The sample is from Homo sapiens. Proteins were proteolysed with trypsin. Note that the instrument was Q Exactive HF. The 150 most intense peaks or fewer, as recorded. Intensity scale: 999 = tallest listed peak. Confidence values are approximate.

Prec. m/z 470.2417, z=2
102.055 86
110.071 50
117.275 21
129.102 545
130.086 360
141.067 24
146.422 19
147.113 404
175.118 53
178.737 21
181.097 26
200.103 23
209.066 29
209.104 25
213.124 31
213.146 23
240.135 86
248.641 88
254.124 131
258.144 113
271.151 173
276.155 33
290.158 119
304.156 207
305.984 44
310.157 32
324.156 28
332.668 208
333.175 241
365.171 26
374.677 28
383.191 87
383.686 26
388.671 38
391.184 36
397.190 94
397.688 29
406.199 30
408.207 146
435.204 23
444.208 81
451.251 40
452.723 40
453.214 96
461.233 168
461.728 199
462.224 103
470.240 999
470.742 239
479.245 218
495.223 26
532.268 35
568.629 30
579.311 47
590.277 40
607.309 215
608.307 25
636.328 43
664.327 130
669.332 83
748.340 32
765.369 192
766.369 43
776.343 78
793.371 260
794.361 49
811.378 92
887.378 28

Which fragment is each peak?
147.113 -> y1 +K, 276.155 -> y2 +E, 333.175 -> y3 +G, 461.233 -> y4 +Q, 532.268 -> y5 +A, 669.332 -> y6 +H, 271.151 -> b2 +NR, 408.207 -> b3 +H, 479.245 -> b4 +A, 607.309 -> b5 +Q, 304.156 -> b5++, 664.327 -> b6 +G, 332.668 -> b6++, 793.371 -> b7 +E, 397.190 -> b7++, 129.102 -> y1-H2O, 130.086 -> y1-NH3, 258.144 -> y2-H2O, 444.208 -> y4-NH3, 254.124 -> b2-NH3, 391.184 -> b3-NH3, 462.224 -> b4-NH3, 590.277 -> b5-NH3, 324.156 -> b6-NH3++, 776.343 -> b7-NH3, 388.671 -> b7-NH3++, 451.251 -> a4, 579.311 -> a5, 636.328 -> a6, 765.369 -> a7, 461.728 -> precursor-NH3++, 470.240 -> precursor++, 200.103 -> internal AQ, 209.104 -> internal HA, 102.055 -> immonium E, 110.071 -> immonium H, 397.688 -> b7++ isotope, 470.742 -> precursor++ isotope, 608.307 -> b5 isotope, 766.369 -> a7 isotope

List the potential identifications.
NRHAQGEK - 99%

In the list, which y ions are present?
y1, y2, y3, y4, y5 and y6.

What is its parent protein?
T-complex protein 1 subunit delta (CCT4, P50991), residues 482 to 489.

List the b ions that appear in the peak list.
b2, b3, b4, b5, b6 and b7.

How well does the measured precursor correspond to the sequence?
Since the calculated m/z is 470.2414, the error works out to +0.7 ppm.